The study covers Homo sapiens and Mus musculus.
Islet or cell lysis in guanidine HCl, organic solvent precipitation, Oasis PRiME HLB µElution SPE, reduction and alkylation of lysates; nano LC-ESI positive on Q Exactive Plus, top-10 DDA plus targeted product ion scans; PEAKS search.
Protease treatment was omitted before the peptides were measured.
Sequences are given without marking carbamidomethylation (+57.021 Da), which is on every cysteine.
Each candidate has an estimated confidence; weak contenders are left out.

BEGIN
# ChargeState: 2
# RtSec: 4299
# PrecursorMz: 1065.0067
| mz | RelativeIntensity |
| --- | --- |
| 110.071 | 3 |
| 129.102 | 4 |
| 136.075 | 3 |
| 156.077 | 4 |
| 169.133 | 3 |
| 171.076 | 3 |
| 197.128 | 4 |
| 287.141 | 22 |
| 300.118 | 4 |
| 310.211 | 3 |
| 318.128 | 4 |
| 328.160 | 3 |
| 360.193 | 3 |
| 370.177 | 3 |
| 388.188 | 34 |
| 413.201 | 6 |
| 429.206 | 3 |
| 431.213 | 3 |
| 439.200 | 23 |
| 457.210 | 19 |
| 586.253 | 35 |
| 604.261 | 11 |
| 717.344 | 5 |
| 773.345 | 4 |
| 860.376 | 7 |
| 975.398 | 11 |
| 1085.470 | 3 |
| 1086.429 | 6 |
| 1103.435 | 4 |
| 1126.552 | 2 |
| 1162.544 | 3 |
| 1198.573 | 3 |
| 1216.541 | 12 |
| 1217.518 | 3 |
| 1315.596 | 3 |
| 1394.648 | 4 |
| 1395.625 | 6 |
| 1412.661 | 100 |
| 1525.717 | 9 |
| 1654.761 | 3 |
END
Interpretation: [+42.0106]-MITSELPVLQDSTNETTAH - 99%
Modified residues: acetylation on the N-terminus
Elemental formula: C89H145N23O35S
Calculated mass: 2127.9994 Da
Bonds covered: 12 of 18
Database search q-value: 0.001
Peak identities: 156.077 y1, 328.160 y3, 429.206 y4, 773.345 y7, 860.376 y8, 975.398 y9, 1216.541 y11, 1315.596 y12, 1412.661 y13, 287.141 b2, 388.188 b3, 604.261 b5, 717.344 b6, 1086.429 y10-NH3, 1394.648 y13-H2O, 1395.625 y13-NH3, 370.177 b3-H2O, 457.210 b4-H2O, 586.253 b5-H2O, 360.193 a3, 169.133 int PV-CO, 197.128 int PV, 300.118 int TSE-H2O, 310.211 int LPV, 318.128 int TSE, 431.213 int ITSE, 110.071 Imm-H